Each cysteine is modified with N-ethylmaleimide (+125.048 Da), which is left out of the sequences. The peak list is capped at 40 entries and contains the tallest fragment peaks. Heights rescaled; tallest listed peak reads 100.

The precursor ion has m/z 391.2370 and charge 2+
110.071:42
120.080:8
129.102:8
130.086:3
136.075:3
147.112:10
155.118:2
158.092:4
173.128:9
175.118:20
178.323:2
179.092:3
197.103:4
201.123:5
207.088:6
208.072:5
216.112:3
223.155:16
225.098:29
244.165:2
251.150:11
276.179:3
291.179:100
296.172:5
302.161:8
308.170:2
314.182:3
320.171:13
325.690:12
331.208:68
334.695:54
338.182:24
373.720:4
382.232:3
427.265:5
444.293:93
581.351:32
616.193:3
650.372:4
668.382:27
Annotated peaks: 175.118 y1, 331.208 y3, 444.293 y4, 581.351 y5, 291.179 y5^2+, 668.382 y6, 334.695 y6^2+, 201.123 b2, 338.182 b3, 158.092 y1-NH3, 314.182 y3-NH3, 427.265 y4-NH3, 650.372 y6-H2O, 325.690 y6-H2O^2+, 320.171 b3-H2O, 173.128 a2, 382.232 precursor-H2O^2+, 197.103 internal SH-CO, 207.088 internal SH-H2O, 223.155 internal HI-CO, 225.098 internal SH, 251.150 internal HI, 308.170 internal HIG, 110.071 imm(H)
Call: LSHIGVR
Confidence in the match: 95%
Other possibilities: none in contention
Mods: none; Error: -1.5 ppm; Matched intensity: 89%; Cleavages seen: 5 of 6; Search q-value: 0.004; Stretches of unproven order: G5-V6

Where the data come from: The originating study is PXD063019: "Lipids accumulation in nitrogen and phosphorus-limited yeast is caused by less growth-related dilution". The study's record names Yarrowia lipolytica and Rhodotorula toruloides. Recorded for this sample: strain: IFO0880; material: cells; method: label-free data-dependent acquisition, Orbitrap Fusion Lumos. enzyme=trypsin. The peptide ions were fragmented by HCD.